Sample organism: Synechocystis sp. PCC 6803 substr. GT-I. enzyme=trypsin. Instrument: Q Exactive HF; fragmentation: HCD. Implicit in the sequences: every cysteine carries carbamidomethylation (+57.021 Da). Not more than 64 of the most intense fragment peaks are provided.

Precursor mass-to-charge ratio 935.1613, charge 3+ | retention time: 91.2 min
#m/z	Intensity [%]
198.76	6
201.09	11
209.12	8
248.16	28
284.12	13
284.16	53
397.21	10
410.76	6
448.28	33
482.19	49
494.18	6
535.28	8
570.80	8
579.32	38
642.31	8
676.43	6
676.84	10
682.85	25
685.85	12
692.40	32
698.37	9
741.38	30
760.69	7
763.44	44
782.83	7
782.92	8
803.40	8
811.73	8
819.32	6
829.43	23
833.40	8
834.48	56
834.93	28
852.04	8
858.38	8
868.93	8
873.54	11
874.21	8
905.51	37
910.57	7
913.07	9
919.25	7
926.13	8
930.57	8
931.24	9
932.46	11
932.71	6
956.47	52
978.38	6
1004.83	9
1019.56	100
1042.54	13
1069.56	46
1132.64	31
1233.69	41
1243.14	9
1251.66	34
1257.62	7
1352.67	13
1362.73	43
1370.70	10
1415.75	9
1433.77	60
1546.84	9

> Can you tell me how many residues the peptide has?
28 residues.

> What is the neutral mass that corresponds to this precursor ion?
The calculation (m/z − 1.00728) × 3 returns 2802.462 Da.

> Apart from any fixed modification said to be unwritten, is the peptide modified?
Yes. To be listed: deamidation on N5.

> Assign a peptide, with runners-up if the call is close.
TSIPN[+0.9840]AISSAVSQIAETLNAAAIMSLTK 95%

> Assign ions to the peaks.
248.16 -> y2 | 448.28 -> y4 | 579.32 -> y5 | 692.40 -> y6 | 763.44 -> y7 | 834.48 -> y8 | 905.51 -> y9 | 1019.56 -> y10 | 1132.64 -> y11 | 1233.69 -> y12 | 1362.73 -> y13 | 1433.77 -> y14 | 1251.66 -> y25^2 | 698.37 -> b7 | 1042.54 -> b11 | 1257.62 -> b13 | 1415.75 -> y14-H2O | 1243.14 -> y25-NH3^2 | 284.16 -> b3-H2O | 201.09 -> internal AE | 284.12 -> internal PN[+0.9840]A | 397.21 -> internal IPN[+0.9840]A